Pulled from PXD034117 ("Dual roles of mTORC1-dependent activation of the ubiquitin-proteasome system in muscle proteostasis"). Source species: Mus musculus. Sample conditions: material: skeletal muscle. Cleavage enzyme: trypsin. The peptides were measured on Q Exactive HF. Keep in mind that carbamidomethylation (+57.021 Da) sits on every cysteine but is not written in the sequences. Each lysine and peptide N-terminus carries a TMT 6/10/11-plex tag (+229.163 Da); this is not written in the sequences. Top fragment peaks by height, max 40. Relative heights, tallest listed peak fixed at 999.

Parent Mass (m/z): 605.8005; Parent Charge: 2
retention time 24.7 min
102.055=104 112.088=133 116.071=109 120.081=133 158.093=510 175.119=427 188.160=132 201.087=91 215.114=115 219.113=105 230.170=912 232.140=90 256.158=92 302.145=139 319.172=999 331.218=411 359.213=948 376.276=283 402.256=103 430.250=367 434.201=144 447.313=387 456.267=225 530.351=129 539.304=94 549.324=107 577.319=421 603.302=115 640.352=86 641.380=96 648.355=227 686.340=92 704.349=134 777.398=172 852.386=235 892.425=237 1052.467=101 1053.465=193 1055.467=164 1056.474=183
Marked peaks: 319.172 is y3, 359.213 is b1, 230.170 is tag ion, 158.093 is y1-NH3, 175.119 is y1, 577.319 is b3, 331.218 is a1, 430.250 is b2, 892.425 is b6, 852.386 is y8, 648.355 is b4, 777.398 is b5, 434.201 is y4, 302.145 is y3-NH3, 112.088 is Imm-R-NH3, 120.081 is Imm-F, 215.114 is y2-NH3, 549.324 is a3, 219.113 is AF internal, 102.055 is Imm-E, 402.256 is a2, 201.087 is AE internal, 232.140 is y2
Plausible peptides:
1) EAFAEDSGR	99%
Mods: only the fixed ones
Backbone bonds with an ion: 8 of 8
From protein: Titin (Ttn, A2ASS6)
Taxon: Mus musculus
Neutral mass: 1209.586 Da